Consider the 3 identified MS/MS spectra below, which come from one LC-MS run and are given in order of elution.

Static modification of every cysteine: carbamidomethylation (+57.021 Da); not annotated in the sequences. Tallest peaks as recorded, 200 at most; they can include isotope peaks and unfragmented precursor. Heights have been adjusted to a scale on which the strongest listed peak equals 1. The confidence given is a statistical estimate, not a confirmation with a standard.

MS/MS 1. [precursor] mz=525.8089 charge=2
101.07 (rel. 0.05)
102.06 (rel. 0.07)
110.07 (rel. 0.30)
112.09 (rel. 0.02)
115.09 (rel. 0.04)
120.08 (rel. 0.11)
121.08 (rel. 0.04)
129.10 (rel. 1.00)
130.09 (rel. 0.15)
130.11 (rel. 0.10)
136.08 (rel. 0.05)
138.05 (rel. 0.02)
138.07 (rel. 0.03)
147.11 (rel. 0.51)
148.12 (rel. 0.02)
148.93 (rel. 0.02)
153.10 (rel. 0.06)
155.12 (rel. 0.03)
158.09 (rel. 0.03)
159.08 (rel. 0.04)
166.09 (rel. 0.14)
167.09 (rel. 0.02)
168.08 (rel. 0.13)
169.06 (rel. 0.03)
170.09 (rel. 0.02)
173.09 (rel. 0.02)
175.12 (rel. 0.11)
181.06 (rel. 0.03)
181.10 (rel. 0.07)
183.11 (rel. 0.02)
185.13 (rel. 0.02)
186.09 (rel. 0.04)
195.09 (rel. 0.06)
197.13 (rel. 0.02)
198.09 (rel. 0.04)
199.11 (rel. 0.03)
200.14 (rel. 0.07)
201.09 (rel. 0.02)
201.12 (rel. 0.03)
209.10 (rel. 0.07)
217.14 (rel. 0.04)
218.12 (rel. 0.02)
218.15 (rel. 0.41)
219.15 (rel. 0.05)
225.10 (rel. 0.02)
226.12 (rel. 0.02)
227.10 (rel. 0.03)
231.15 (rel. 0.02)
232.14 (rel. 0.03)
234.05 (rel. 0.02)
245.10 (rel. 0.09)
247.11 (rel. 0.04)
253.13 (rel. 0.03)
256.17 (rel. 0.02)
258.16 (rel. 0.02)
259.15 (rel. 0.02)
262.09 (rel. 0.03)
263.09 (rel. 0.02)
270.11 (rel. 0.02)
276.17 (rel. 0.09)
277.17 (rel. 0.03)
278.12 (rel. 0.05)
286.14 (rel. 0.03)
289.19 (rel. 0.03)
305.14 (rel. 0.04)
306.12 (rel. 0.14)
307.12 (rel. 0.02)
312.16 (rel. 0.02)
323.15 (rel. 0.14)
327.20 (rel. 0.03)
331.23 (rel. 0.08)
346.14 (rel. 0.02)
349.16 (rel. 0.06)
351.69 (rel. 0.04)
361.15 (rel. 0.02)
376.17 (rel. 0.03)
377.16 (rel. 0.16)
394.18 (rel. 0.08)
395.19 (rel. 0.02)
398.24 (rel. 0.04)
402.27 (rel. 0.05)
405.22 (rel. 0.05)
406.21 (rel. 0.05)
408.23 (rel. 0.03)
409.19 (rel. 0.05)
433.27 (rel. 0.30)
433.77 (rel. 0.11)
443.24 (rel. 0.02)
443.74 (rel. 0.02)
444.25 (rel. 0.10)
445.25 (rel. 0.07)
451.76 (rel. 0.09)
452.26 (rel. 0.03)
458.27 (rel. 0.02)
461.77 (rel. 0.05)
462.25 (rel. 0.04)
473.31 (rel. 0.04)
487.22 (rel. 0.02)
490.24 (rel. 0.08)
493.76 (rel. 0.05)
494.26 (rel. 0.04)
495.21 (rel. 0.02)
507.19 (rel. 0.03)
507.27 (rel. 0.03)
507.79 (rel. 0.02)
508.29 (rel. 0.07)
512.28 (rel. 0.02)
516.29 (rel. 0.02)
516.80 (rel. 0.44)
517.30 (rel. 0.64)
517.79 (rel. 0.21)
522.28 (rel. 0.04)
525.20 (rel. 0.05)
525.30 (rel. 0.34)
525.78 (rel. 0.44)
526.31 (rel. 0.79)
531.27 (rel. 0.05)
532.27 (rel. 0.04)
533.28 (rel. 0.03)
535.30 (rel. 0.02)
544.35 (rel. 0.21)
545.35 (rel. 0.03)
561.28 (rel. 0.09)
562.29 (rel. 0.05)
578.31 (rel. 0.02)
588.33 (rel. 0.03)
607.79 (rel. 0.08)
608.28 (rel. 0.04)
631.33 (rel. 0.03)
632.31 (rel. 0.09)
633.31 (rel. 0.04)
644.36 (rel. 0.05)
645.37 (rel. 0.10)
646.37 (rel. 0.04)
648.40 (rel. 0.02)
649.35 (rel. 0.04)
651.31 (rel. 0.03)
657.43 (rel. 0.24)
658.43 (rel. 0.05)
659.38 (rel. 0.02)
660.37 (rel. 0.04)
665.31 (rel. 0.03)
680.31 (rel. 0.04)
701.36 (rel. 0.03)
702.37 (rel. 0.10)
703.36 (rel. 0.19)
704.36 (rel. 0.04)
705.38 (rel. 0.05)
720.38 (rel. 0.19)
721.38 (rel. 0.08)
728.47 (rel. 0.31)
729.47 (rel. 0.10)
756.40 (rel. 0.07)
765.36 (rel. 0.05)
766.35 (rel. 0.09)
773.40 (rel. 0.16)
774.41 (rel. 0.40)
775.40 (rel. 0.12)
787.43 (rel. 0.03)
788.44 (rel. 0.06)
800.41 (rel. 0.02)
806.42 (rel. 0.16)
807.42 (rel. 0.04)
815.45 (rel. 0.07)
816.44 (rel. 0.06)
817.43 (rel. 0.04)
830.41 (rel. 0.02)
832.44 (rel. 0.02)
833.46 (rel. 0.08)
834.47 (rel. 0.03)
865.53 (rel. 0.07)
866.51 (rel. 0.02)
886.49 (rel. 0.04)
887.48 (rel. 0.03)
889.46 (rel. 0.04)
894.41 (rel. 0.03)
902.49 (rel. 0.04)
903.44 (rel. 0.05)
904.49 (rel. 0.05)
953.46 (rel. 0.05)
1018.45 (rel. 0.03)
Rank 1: QGHAIAAALAK, probability 99%
Molecular formula: C46H79N15O13 | Error: +4.8 ppm | Explained intensity: 52%
Matched peaks: a1 101.07, Imm-H 110.07, y1-H2O 129.10, y1-NH3 130.09, y1-H2O iso1 130.11, y1 147.11, y1 iso1 148.12, a2 158.09, internal GH-CO 167.09, b2-H2O 168.08, b2-NH3 169.06, internal AI 185.13, b2 186.09, internal GH 195.09, y2-H2O 200.14, y2-NH3 201.12, internal HA 209.10, y2 218.15, y2 iso1 219.15, internal AIA 256.17, b3-H2O 305.14, b3-NH3 306.12, b3-NH3 iso1 307.12, b3 323.15, internal AIAA 327.20, y3 331.23, b8-H2O++ 351.69, b4-H2O 376.17, b4-NH3 377.16, b4 394.18, b4 iso1 395.19, y4 402.27, b9-H2O++ 408.23, y9++ 433.27, y9++ iso1 433.77, y10++ 461.77, y5 473.31, b5-NH3 490.24, b5 507.27, prec-H2O++ 516.80, prec-NH3++ 517.30, y6 544.35, y6 iso1 545.35, b6-NH3 561.28, b6 578.31, b7-H2O 631.33, b7-NH3 632.31, b7-NH3 iso1 633.31, b7 649.35, y7 657.43, y7 iso1 658.43, b8-H2O 702.37, b8-NH3 703.36, b8-NH3 iso1 704.36, b8 720.38, b8 iso1 721.38, y8 728.47, y8 iso1 729.47, b9-H2O 815.45, b9 833.46, y9 865.53, b10-H2O 886.49, b10-NH3 887.48
Likely also present: FKELSPEAK [z=2] - b2 276.17, b3 405.22, y4 444.25, y5 531.27, y6 644.36, y7 773.40

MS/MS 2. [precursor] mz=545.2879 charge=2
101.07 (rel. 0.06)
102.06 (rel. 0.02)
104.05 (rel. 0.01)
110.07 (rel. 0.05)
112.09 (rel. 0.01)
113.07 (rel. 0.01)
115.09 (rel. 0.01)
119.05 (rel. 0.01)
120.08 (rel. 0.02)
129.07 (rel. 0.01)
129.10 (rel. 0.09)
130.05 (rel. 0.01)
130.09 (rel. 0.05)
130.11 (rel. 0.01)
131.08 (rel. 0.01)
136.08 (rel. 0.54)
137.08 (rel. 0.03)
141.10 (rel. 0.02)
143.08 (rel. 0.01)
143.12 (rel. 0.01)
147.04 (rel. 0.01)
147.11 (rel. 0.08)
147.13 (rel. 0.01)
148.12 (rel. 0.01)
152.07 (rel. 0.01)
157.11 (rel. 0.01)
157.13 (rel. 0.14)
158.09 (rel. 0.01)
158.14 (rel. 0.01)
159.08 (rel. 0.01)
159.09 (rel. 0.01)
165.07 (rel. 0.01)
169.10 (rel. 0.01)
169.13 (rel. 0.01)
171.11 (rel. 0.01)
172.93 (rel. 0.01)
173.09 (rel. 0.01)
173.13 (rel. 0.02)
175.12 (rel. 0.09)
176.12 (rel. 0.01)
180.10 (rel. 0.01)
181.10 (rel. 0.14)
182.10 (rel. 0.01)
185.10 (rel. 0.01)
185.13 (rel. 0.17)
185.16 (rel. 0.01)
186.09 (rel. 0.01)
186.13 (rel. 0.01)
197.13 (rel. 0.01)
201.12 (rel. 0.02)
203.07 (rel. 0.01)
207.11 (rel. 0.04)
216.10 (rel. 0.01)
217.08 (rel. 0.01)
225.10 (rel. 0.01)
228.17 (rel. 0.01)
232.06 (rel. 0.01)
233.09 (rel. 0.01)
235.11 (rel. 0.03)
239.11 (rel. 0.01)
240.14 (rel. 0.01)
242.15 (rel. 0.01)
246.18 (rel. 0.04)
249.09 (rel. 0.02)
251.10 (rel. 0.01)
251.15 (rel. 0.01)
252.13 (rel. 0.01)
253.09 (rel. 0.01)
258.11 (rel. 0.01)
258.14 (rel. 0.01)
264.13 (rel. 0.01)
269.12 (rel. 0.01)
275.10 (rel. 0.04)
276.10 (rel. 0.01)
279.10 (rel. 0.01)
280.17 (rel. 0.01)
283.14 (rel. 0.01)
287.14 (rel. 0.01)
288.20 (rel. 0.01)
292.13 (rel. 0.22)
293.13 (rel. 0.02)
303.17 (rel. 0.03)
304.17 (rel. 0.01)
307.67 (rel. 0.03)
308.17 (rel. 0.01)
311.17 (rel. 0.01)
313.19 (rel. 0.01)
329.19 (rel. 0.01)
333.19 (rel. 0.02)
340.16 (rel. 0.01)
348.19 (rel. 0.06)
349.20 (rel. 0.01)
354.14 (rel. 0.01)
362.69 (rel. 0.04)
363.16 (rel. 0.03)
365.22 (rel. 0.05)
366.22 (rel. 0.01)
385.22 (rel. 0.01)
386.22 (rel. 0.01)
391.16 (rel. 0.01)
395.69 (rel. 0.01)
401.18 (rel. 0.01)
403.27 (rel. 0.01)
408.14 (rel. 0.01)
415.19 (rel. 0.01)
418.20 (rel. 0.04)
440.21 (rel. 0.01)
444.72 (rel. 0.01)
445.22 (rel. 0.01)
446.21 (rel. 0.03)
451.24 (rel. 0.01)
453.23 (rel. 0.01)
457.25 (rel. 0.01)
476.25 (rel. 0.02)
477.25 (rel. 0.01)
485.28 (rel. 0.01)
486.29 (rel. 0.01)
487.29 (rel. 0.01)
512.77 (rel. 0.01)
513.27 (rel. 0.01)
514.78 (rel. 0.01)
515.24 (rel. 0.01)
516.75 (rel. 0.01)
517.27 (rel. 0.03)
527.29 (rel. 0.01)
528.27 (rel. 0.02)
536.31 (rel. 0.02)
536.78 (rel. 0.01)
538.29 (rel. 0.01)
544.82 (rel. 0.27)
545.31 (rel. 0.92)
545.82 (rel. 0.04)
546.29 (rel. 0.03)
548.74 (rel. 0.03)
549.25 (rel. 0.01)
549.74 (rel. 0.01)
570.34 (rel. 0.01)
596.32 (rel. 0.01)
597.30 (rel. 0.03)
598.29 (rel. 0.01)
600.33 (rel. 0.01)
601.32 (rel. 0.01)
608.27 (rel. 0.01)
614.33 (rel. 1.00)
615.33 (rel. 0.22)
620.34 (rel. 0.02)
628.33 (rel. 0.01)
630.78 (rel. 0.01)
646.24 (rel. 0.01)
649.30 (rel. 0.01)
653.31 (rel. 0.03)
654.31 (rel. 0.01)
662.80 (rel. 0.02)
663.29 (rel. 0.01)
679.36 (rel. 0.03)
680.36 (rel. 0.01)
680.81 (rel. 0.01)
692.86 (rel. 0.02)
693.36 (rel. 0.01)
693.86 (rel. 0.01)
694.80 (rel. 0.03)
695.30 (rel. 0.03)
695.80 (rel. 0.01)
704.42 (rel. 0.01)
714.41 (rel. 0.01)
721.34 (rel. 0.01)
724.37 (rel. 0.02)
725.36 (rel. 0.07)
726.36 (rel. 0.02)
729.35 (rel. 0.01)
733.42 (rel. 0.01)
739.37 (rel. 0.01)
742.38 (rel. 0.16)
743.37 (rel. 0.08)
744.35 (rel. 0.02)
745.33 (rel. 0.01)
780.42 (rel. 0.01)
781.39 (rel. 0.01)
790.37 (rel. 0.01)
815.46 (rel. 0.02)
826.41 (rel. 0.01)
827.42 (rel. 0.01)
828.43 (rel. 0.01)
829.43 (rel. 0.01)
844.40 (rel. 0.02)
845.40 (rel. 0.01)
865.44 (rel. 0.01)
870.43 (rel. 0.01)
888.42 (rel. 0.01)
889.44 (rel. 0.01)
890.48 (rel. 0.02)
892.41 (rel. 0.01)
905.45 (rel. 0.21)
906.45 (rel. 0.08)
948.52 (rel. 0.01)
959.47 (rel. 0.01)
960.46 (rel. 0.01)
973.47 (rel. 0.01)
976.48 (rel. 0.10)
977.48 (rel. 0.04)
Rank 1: LAYQPVNER, probability 99%
Molecular formula: C48H76N14O15 | Error: -0.2 ppm | Explained intensity: 53%
Matched peaks: Imm-Q 101.07, Imm-E 102.06, Imm-R-NH3 112.09, Imm-Y 136.08, Imm-Y iso1 137.08, y1-H2O 157.11, a2 157.13, y1-NH3 158.09, a2 iso1 158.14, internal PV-CO 169.13, y1 175.12, y1 iso1 176.12, b2 185.13, b2 iso1 186.13, internal PV 197.13, internal AY-CO 207.11, internal AY 235.11, internal YQ-CO 264.13, y2-NH3 287.14, internal YQ 292.13, internal YQ iso1 293.13, y2 304.17, y5++ 307.67, y5++ iso1 308.17, internal PVN 311.17, b3 348.19, b3 iso1 349.20, y6-H2O++ 362.69, y3-NH3 401.18, y3 418.20, internal PVNE 440.21, y7-NH3++ 444.72, y7-NH3++ iso1 445.22, y7++ 453.23, b4 476.25, y4 517.27, prec-NH3++ 536.78, y5-H2O 596.32, y5-NH3 597.30, y5 614.33, y5 iso1 615.33, y6-NH3 725.36, y6-NH3 iso1 726.36, y6 742.38, y7-NH3 888.42, y7 905.45, y7 iso1 906.45, y8-NH3 959.47, y8 976.48, y8 iso1 977.48
Likely also present: M[+15.9949]RPNIDTHDYEVK [z=3] - y1 147.11, y2 246.18, b4 515.24, b5 628.33, y5 653.31, y6 790.37, b7 844.40

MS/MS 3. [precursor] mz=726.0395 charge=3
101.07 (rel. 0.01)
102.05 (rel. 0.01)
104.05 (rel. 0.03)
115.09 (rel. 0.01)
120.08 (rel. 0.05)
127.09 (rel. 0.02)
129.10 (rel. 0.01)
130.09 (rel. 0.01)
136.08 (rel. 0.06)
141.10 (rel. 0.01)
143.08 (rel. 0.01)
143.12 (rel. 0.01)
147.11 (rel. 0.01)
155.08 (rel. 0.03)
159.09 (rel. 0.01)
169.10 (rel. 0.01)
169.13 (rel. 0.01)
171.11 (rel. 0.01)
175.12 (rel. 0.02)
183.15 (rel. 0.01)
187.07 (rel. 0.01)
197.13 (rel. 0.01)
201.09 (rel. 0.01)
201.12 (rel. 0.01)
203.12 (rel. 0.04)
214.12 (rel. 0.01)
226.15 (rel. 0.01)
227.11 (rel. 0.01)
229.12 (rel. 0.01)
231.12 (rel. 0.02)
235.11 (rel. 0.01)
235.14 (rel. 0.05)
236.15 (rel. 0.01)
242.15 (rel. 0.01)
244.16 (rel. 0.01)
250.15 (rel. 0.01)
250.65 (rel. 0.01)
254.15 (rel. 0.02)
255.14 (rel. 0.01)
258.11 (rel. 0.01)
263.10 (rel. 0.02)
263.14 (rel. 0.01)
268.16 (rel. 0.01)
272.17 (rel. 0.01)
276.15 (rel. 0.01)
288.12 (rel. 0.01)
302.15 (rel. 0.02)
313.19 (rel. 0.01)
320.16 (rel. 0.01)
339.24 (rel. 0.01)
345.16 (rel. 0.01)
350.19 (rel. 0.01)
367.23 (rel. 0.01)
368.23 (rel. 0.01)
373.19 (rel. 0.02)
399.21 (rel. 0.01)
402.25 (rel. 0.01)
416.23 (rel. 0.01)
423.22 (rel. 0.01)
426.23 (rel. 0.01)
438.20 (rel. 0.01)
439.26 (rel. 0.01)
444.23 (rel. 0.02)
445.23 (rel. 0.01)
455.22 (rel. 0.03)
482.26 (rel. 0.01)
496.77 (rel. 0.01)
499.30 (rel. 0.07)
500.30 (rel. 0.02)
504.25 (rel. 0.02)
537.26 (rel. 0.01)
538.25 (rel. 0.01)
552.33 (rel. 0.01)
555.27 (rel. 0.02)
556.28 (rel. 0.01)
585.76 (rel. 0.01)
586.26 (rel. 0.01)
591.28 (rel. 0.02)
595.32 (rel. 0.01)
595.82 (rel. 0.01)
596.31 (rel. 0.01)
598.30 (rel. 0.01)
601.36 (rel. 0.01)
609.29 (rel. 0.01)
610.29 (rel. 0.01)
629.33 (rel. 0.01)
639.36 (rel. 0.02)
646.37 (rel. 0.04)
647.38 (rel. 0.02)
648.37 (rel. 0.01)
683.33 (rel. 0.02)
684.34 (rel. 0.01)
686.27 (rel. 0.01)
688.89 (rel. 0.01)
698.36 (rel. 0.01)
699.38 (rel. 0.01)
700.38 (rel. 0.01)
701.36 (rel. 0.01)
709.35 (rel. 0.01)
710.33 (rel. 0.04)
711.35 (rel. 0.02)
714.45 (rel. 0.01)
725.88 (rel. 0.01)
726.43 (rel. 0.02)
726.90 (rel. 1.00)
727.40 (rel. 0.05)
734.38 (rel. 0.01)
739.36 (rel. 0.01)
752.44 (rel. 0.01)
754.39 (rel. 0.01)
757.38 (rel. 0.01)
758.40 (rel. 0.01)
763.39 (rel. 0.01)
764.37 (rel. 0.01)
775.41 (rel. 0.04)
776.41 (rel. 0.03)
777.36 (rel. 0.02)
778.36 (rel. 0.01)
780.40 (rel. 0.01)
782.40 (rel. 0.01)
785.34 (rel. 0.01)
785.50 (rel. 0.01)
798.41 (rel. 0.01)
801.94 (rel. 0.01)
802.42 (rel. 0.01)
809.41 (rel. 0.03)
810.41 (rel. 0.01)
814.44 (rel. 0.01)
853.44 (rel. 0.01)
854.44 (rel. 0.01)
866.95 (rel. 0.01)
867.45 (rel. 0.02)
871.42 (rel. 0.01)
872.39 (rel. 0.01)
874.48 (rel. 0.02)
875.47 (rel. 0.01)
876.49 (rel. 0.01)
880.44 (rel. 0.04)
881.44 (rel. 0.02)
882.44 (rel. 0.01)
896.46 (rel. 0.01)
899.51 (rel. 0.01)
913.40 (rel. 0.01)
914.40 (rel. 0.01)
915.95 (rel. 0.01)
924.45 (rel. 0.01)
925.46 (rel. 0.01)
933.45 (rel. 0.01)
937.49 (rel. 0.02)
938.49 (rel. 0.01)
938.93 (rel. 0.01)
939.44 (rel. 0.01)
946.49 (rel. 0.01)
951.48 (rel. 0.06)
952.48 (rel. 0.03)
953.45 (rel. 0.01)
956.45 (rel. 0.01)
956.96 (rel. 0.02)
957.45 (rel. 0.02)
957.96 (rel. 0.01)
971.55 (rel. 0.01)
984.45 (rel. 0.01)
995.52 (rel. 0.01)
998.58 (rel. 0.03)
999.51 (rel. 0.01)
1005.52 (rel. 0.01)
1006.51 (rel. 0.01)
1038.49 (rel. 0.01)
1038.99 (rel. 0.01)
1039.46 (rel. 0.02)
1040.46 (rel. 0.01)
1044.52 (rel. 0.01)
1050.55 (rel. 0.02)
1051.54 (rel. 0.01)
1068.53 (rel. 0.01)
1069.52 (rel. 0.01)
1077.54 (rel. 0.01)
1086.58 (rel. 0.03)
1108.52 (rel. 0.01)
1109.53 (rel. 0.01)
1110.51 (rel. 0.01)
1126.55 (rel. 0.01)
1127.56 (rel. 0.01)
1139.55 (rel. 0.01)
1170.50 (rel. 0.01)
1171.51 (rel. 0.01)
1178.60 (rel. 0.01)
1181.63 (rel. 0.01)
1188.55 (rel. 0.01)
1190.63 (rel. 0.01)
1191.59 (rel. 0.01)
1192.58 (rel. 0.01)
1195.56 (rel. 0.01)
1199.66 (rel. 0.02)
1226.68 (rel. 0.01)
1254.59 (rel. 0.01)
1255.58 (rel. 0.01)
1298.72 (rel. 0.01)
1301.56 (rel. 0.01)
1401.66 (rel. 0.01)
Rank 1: MVAAAPGLSAEQVAAVTADFEK, probability 99%
Molecular formula: C95H154N24O32S | Error: +3.9 ppm | Explained intensity: 20%
Matched peaks: Imm-Q 101.07, Imm-E 102.05, Imm-M 104.05, Imm-F 120.08, y1-H2O 129.10, y1-NH3 130.09, y1 147.11, a2 203.12, internal AAA 214.12, b2 231.12, internal VAA 242.15, internal PGL 268.16, y2 276.15, internal SAE 288.12, b3 302.15, internal VAAA 313.19, b4 373.19, a5 416.23, y3 423.22, b5 444.23, b5 iso1 445.23, y4 538.25, internal PGLSAE 555.27, internal PGLSAE iso1 556.28, y5-H2O 591.28, b7 598.30, y5 609.29, y5 iso1 610.29, y6 710.33, b9-H2O 780.40, b9 798.41, y7 809.41, y7 iso1 810.41, y17++ 866.95, y17++ iso1 867.45, y8 880.44, y8 iso1 881.44, y8 iso2 882.44, y9 951.48, y9 iso1 952.48, y10 1050.55, b12 1126.55, y11 1178.60

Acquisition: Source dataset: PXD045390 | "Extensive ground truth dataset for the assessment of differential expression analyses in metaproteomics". Digestion of the proteins employed trypsin. Acquired on Orbitrap Exploris 480 with HCD.